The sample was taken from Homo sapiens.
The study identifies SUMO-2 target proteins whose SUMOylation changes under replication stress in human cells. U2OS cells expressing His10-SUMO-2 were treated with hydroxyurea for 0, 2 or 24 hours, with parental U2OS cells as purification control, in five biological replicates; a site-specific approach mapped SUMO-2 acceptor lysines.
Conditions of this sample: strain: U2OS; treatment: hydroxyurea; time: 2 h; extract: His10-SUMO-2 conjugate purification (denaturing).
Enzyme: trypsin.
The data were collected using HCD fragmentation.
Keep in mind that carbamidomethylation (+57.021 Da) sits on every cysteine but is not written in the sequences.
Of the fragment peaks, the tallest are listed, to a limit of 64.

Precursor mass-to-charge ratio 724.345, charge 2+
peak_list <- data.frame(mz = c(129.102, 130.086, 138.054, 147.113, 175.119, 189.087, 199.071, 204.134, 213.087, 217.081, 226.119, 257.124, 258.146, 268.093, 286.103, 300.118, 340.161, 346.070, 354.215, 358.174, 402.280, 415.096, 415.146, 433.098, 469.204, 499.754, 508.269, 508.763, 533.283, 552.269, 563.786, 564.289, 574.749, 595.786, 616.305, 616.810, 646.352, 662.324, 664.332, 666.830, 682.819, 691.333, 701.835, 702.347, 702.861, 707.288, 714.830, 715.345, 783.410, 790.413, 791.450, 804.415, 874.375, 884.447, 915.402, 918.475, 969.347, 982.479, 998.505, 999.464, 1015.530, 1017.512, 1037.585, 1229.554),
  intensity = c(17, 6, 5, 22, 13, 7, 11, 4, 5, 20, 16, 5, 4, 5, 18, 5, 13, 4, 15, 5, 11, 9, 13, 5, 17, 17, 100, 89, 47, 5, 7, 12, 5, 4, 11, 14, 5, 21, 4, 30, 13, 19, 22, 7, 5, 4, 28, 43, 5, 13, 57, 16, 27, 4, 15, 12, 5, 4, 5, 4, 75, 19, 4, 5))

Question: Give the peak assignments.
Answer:
| m/z | ion |
|---|---|
| 175.119 | y1 |
| 533.283 | y4 |
| 662.324 | y5 |
| 790.413 | y6 |
| 918.475 | y7 |
| 1015.530 | y8 |
| 508.269 | y8²⁺ |
| 616.305 | y10²⁺ |
| 666.830 | y11²⁺ |
| 217.081 | b2 |
| 915.402 | b8 |
| 998.505 | y8-NH3 |
| 499.754 | y8-NH3²⁺ |
| 563.786 | y9-H2O²⁺ |
| 199.071 | b2-H2O |
| 286.103 | b3-H2O |
| 415.146 | b4-H2O |
| 189.087 | a2 |
| 715.345 | precursor-H2O²⁺ |
| 226.119 | internal-PQ |
| 258.146 | internal-KE |
| 354.215 | internal-PQK |
| 616.810 | y10²⁺ M+1 |

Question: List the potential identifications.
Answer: DTSEPQKEPNFR [99%]